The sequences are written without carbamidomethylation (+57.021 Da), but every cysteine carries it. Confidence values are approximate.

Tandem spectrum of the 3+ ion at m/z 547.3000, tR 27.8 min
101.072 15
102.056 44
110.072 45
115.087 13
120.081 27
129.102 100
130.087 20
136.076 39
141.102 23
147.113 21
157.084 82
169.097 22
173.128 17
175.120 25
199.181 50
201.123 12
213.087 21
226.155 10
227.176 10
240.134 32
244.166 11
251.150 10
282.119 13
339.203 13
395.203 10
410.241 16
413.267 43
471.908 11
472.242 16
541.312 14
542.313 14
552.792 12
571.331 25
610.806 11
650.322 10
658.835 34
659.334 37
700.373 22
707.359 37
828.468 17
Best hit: LLPPDFEKEGNRPK (near certain)
Modifications: none
Theoretical neutral mass: 1638.8730 Da
Mass error: +3.2 ppm
Protein's organism: Homo sapiens
Order taken from the database: P4-D5, F6-E7, G10-R12
Matched peaks:
y1-H2O: 129.102
a2: 199.181
immonium E: 102.056
y12^2+: 707.359
y11^2+ 13C: 659.334
y11^2+: 658.835
immonium F: 120.081
y5: 571.331
y6: 700.373
y1: 147.113
y1-NH3: 130.087
y7: 828.468
y12^3+ 13C: 472.242
y9^2+: 552.792
y12^3+: 471.908
y2: 244.166
y2-H2O: 226.155
b2: 227.176
y11-NH3^2+: 650.322

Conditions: The specimen is from Homo sapiens. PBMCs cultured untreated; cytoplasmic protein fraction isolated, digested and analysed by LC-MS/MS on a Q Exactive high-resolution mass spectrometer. Sample conditions: material: peripheral blood mononuclear cells; treatment: untreated control; extract: cytoplasmic proteins; method: LC-MS/MS, Q Exactive. Protease used: trypsin. Tandem mass spectra were obtained by HCD.